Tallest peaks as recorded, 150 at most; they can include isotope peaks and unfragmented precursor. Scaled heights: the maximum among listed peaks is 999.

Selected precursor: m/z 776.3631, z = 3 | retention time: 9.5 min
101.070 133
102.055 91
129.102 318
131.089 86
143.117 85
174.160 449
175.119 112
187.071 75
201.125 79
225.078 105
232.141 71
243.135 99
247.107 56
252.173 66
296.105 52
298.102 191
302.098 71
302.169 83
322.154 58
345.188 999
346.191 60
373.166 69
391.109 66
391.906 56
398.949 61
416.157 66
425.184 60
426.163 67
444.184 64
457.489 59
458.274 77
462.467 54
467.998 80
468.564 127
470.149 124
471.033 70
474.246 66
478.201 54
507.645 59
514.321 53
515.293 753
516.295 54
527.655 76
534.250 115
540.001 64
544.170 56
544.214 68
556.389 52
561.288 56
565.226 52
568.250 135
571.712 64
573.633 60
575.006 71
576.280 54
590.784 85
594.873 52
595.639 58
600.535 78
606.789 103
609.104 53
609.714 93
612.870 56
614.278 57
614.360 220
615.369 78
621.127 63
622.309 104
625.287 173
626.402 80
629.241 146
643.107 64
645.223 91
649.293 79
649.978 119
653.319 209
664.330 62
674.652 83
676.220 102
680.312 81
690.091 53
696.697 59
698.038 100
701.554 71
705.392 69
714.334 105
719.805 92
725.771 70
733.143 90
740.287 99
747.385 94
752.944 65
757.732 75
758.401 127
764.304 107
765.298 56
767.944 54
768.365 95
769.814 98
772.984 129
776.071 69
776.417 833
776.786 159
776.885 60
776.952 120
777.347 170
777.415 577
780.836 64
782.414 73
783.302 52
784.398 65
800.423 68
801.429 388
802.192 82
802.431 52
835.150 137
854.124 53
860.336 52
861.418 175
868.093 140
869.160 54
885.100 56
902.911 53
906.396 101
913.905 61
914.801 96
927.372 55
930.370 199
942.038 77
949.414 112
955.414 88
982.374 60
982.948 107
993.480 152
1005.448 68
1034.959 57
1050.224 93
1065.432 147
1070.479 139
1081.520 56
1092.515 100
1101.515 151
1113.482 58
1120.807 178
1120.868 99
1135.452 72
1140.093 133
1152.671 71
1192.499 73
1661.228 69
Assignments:
ion	m/z
y1 +R	175.119
y2 +G	232.141
y3 +P[+15.9949]	345.188
y4 +I	458.274
y5 +G	515.293
y6 +V	614.360
y8 +GE	800.423
y11 +GDE	1101.515
y8-H2O	782.414
y21-NH3++	1070.479
a2	143.117
internal GDE	302.098
imm. Q	101.070
imm. E	102.055
y3 M+1	346.191
y5 M+1	516.295
y6 M+1	615.369
Match: GLIGEQGEQGEQGDEGEVGIP[+15.9949]GR
Estimated probability: 40%
Could also be: none of these (prob. 60%)
Precursor neutral mass: 2326.067 Da

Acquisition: Organism(s): Drosophila melanogaster. The study checks the specificity of a polyclonal anti-Hsc70-4 antibody in Drosophila S2 cells. Proteins were immunoprecipitated with anti-Hsc70-4 or a control IgG from S2naive cells, which do not take up dsRNA, and from S2Xpress cells, which were adapted to protein-free medium and do take it up. Co-precipitated proteins were identified by LC-MS/MS. Immunoprecipitation with anti-Hsc70-4 or control rabbit IgG, elution in Laemmli buffer, SPE cleanup, on-bead trypsin digestion, nanoLC-MS/MS on a Vanquish Neo LC coupled to an Astral mass spectrometer. Experimental condition: material: cells. Cleaved with trypsin. The peptide ions were fragmented by HCD.